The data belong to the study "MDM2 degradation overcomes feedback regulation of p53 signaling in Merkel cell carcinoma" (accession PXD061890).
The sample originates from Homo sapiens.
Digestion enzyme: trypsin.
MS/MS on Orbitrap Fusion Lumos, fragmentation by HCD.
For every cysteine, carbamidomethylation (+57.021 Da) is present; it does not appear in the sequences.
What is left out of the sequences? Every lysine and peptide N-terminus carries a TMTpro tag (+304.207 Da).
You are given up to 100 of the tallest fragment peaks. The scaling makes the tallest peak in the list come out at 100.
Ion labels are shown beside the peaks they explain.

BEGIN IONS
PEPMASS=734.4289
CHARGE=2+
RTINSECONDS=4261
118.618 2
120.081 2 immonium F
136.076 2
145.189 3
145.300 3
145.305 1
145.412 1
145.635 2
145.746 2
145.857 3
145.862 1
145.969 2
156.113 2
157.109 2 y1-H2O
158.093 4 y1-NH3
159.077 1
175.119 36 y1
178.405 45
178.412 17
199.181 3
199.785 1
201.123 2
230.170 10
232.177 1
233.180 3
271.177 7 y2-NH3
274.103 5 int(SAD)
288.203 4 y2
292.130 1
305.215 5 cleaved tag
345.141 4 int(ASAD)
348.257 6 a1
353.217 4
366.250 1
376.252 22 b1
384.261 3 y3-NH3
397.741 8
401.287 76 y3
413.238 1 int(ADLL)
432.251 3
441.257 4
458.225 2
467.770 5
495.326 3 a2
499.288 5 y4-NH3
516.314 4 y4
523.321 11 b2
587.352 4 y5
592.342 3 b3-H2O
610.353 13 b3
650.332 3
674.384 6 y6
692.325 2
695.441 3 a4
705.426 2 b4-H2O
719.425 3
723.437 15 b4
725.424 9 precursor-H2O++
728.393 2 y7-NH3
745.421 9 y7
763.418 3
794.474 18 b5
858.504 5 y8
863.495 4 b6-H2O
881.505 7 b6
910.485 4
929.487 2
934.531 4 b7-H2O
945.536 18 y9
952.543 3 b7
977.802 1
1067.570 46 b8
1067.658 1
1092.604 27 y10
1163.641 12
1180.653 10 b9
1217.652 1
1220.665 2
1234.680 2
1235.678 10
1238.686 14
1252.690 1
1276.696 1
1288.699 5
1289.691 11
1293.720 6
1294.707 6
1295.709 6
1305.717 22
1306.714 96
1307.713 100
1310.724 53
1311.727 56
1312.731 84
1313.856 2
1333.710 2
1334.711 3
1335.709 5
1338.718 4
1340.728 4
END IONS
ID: AFSLASADLLR - 0.99
Mods: only the fixed ones
Calculated monoisotopic mass: 1466.8418 Da